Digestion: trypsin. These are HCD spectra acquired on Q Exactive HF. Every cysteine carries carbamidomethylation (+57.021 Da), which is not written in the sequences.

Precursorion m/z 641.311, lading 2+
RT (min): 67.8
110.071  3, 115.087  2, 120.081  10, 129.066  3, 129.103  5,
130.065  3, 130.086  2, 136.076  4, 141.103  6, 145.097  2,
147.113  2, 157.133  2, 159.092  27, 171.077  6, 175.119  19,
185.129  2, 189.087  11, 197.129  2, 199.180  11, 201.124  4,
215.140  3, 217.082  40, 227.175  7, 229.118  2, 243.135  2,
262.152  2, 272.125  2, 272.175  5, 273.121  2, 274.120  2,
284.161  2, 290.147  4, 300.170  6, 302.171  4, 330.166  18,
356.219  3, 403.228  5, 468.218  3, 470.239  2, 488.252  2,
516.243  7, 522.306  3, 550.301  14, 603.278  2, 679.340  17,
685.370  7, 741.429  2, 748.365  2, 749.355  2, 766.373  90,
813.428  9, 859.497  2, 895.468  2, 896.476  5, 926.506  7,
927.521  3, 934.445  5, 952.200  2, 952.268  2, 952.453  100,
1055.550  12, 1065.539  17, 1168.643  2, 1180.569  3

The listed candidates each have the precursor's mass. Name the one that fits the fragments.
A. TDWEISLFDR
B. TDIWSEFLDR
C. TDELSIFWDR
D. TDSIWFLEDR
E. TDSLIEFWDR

B, peptide TDIWSEFLDR.

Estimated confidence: firm
Explained peaks:
y_7 952.45
y_6 766.37
b_2 217.08
immonium W 159.09
y_1 175.12
b_3 330.17
y_5 679.34
y_8 1065.54
y_4 550.30
a_2 189.09
immonium F 120.08
b_4 516.24
IW internal 300.17
y_3 403.23
IW-CO internal 272.18
y_7-H2O 934.45
y_2 290.15
a_3 302.17
DI-CO internal 201.12
y_7-NH3²⁺ 468.22
y_9 1180.57
y_6-H2O 748.37
b_5 603.28
DI internal 229.12
y_2-NH3 273.12
WS internal 274.12
y_6-NH3 749.36
a_4 488.25
Apparently also in the isolation window: LLELQYFISR, 2+, precursor 641.36. Ions: b_2 227.18, y_2 262.15, b_3 356.22, y_4 522.31, y_5 685.37, y_6 813.43, y_7 926.51, y_8 1055.55, y_9 1168.64